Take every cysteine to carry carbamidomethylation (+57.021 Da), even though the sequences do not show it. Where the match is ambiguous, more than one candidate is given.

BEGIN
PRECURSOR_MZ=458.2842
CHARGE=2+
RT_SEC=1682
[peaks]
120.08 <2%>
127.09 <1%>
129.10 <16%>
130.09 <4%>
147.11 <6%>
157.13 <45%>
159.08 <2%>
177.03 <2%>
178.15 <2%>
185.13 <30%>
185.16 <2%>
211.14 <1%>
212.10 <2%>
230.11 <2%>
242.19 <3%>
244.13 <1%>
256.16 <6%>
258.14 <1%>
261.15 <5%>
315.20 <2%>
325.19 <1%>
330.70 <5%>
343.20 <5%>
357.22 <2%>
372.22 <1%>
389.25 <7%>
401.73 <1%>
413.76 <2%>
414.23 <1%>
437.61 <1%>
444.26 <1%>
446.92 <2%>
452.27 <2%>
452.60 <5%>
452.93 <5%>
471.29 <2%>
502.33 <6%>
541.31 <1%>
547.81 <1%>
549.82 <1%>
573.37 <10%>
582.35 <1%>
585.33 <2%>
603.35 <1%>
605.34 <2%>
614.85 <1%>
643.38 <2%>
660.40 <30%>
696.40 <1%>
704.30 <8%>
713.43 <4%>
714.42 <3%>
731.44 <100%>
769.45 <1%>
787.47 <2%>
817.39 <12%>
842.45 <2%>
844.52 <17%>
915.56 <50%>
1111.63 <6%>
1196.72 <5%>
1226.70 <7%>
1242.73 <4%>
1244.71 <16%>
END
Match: ALASALKNK
Certainty: 0.99
Competing matches: nothing close
Share of listed intensity explained: 78%
Cleavages seen: 8 of 8
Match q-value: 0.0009
Protein: Guanine nucleotide-binding protein-like 3-like protein (GNL3L, Q9NVN8)
Location: 540-548
Protein's organism: Homo sapiens
Precursor neutral mass: 914.554 Da
Order not fixed by the main ion series: none
Peak assignments: 147.11 (y1); 261.15 (y2); 389.25 (y3); 502.33 (y4); 573.37 (y5); 660.40 (y6); 330.70 (y6++); 731.44 (y7); 844.52 (y8); 185.13 (b2); 256.16 (b3); 343.20 (b4); 414.23 (b5); 769.45 (b8); 129.10 (y1-H2O); 130.09 (y1-NH3); 244.13 (y2-NH3); 372.22 (y3-NH3); 643.38 (y6-NH3); 713.43 (y7-H2O); 714.42 (y7-NH3); 357.22 (y7-H2O++); 413.76 (y8-H2O++); 325.19 (b4-H2O); 157.13 (a2); 315.20 (a4); 915.56 (precursor); 159.08 (int AS); 212.10 (int ASA-H2O); 230.11 (int ASA); 242.19 (int LK)

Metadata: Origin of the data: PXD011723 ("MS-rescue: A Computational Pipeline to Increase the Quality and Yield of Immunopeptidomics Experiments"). Origin (species): Homo sapiens. The samples were not digested with a protease. Acquired on Orbitrap Fusion Lumos.